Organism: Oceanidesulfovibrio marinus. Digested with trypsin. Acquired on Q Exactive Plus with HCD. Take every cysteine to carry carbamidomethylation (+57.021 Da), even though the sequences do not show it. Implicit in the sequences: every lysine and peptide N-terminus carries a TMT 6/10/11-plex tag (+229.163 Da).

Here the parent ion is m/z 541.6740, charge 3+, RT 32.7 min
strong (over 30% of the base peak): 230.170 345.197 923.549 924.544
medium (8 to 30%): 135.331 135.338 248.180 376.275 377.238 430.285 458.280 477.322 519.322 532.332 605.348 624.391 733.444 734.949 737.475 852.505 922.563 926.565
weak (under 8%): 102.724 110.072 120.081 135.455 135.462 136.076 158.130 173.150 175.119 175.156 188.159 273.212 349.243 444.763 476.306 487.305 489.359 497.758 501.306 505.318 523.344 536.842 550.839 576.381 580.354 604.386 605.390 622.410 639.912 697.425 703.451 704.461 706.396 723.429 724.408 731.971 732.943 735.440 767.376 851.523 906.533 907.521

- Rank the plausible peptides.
  1. DKGELVFK	0.98

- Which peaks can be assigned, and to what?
  120.081: Imm-F, 230.170: intact tag, 345.197: b1+, 376.275: y1+, 444.763: b4++, 501.306: b5++, 523.344: y2+, 550.839: b6++, 605.390: y3-NH3+, 622.410: y3+, 639.912: y7++

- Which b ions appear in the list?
  b1, b4, b5 and b6.

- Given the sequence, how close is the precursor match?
  We calculate m/z 541.6743, so the error is -0.6 ppm.